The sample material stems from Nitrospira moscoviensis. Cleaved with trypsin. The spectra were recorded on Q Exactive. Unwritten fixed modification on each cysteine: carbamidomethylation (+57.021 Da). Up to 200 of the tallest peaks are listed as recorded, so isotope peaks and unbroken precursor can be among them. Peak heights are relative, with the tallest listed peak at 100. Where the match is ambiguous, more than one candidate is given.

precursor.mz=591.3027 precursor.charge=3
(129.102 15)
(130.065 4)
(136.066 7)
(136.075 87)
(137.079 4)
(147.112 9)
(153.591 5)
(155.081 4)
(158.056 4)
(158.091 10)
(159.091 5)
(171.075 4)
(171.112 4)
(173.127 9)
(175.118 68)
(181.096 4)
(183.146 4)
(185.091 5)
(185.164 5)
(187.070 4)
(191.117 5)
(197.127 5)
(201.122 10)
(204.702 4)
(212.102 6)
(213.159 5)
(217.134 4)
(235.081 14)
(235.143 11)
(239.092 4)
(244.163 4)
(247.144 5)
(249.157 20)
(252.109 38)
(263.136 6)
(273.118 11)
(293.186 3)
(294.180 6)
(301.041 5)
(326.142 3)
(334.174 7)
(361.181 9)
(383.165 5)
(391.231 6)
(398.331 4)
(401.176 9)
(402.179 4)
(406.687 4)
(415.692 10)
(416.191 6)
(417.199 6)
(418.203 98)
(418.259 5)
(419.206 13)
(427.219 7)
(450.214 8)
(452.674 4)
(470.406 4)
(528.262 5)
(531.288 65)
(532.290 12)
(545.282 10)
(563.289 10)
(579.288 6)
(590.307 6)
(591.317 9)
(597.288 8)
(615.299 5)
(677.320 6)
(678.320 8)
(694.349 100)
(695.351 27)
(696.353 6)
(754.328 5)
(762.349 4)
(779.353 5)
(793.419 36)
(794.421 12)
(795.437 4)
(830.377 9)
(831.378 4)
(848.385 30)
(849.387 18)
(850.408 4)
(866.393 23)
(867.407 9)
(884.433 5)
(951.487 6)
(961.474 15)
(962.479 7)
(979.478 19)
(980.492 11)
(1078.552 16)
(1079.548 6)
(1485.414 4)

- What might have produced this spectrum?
  NHPTIN(+0.98)TSLVYIGADR
How sure: 99%

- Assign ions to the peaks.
  - 136.075: Y immonium
- 137.079: Y immonium 13C
- 158.091: y1-NH3
- 171.112: int IG
- 173.127: int SL-CO
- 175.118: y1
- 181.096: y3^2
- 185.164: int LV-CO
- 187.070: int AD
- 201.122: int SL
- 213.159: int LV
- 235.081: b2-NH3
- 235.143: int VY-CO
- 252.109: b2
- 263.136: int VY
- 273.118: y2-NH3
- 334.174: int YIG
- 361.181: y3
- 401.176: y4-NH3
- 402.179: y4-NH3 13C
- 417.199: int IN(+0.98)TS
- 418.203: y4
- 419.206: y4 13C
- 427.219: int PTIN(+0.98)
- 450.214: b4
- 528.262: int PTIN(+0.98)T
- 531.288: y5
- 532.290: y5 13C
- 545.282: b5-H2O
- 563.289: b5
- 615.299: int PTIN(+0.98)TS
- 677.320: y6-NH3
- 678.320: b6
- 694.349: y6
- 695.351: y6 13C
- 696.353: y6 13C2
- 762.349: b7-NH3
- 779.353: b7
- 793.419: y7
- 794.421: y7 13C
- 848.385: b8-H2O
- 849.387: b8-H2O 13C
- 866.393: b8
- 951.487: a9
- 961.474: b9-H2O
- 962.479: b9-H2O 13C
- 979.478: b9
- 1078.552: b10
- 1079.548: b10 13C